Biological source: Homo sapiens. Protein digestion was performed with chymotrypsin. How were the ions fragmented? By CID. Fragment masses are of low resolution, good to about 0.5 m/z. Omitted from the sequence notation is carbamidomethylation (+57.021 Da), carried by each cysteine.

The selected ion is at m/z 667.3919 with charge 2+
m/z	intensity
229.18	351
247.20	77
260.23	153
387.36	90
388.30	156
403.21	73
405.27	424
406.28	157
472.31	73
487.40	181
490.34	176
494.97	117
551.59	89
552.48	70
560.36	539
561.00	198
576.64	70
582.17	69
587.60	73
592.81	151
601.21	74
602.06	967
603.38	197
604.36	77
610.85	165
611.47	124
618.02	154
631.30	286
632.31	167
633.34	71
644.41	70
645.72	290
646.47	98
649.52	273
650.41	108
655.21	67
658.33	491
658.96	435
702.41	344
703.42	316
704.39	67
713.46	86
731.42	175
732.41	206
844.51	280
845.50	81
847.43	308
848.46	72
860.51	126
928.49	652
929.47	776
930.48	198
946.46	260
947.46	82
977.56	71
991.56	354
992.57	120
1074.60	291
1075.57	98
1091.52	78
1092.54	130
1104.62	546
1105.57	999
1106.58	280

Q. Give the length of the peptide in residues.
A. The peptide is 11 residues long.

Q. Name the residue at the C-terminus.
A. Leucine or isoleucine, written L/I.

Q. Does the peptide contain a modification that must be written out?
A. No, none to report.

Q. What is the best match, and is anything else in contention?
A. VDKFLEDVKKL (0.99)

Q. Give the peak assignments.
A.
* 260.23 = y2
* 388.30 = y3
* 472.31 = b4-H2O
* 487.40 = y4
* 490.34 = b4
* 560.36 = y9 2+
* 602.06 = b10 2+
* 603.38 = b5
* 604.36 = b5 13C
* 618.02 = y10 2+
* 658.33 = precursor-H2O 2+
* 713.46 = y6-H2O
* 731.42 = y6
* 732.41 = b6
* 844.51 = y7
* 845.50 = y7 13C
* 847.43 = b7
* 848.46 = b7 13C
* 928.49 = b8-H2O
* 929.47 = b8-NH3
* 930.48 = b8-NH3 13C
* 946.46 = b8
* 947.46 = b8 13C
* 991.56 = y8
* 992.57 = y8 13C
* 1074.60 = b9
* 1075.57 = b9 13C

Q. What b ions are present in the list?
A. b4, b5, b6, b7, b8, b9 and b10.

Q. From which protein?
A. Alpha-1-antitrypsin (SERPINA1, P01009), residues 151 to 161.

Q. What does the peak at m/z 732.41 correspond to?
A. The m/z 732.41 peak is b6, meaning the first 6 residues (VDKFLE), charge 1+.

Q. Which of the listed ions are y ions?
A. y2, y3, y4, y6, y7, y8, y9 and y10.